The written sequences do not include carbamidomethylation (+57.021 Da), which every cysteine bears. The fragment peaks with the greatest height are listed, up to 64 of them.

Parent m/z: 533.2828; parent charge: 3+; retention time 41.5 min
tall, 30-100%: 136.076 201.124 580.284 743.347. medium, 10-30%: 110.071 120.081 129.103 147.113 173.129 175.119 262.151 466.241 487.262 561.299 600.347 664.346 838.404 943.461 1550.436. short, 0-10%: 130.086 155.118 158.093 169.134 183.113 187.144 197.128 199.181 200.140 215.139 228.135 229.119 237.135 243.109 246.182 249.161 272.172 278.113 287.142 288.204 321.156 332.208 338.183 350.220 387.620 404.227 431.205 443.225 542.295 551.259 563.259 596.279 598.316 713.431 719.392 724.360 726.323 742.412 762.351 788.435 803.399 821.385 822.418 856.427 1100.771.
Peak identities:
ion	m/z
y1+	175.119
y2+	338.183
y3+	466.241
y4+	580.284
y5+	743.347
y6+	856.427
y7+	943.461
b4+	443.225
b5+	542.295
b7+	742.412
y2-NH3+	321.156
y4-NH3+	563.259
y5-NH3+	726.323
a2+	158.093
int. LS-CO	173.129
int. LS-H2O	183.113
int. LS	201.124
int. EV	229.119
int. NQ	243.109
int. YN	278.113
imm. Y	136.076
Candidates, best first:
1) ANKEVLSIYNQYR [0.95]
Modifications: none
Elemental formula: C71H112N20O22
Theoretical neutral mass: 1596.8260 Da
From protein: DNA-directed RNA polymerase subunit beta' (rpoC, A0AAE6M8H3)
Stretches of unproven order: A1-E4

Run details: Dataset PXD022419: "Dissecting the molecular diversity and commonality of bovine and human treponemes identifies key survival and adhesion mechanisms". Experimental condition: organism: Treponema phagedenis; material: cell pellet. Cleaved with trypsin. These spectra were measured on Q Exactive.